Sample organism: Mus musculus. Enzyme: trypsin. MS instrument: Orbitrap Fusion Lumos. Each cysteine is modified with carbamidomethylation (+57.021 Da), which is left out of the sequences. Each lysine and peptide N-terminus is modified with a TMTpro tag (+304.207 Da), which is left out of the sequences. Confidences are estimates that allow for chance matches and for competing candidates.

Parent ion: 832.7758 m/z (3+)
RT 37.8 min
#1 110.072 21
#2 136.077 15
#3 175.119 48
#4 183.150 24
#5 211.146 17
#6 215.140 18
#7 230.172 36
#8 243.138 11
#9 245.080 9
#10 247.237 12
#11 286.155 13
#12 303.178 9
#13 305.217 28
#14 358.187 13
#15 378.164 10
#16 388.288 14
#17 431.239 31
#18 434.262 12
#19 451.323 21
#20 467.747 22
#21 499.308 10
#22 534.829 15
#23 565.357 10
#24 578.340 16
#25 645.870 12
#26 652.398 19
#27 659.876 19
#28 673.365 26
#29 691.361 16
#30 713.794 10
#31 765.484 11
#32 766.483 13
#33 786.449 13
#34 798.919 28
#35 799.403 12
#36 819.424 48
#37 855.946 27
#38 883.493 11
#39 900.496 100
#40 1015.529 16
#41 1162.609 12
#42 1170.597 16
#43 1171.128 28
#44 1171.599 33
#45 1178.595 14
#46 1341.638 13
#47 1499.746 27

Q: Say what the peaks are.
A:
136.08  Y immonium
175.12  y1
286.16  y2-17
303.18  y2
305.22  cleaved tag
431.24  y3
499.31  b3^2+
534.83  b4^2+
578.34  b5^2+
659.88  b6^2+
673.37  y5
786.45  y6
798.92  b8^2+
855.95  b9^2+
900.50  y7
1015.53  y8
1178.60  y9
1341.64  y10
1499.75  y12

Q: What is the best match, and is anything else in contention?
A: KMEASYYDNIIEQQR
Reliability: 0.99

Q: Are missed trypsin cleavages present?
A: 1 altogether: after K1.

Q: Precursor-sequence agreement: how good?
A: The calculated m/z is 832.7731, so the error is +3.2 ppm.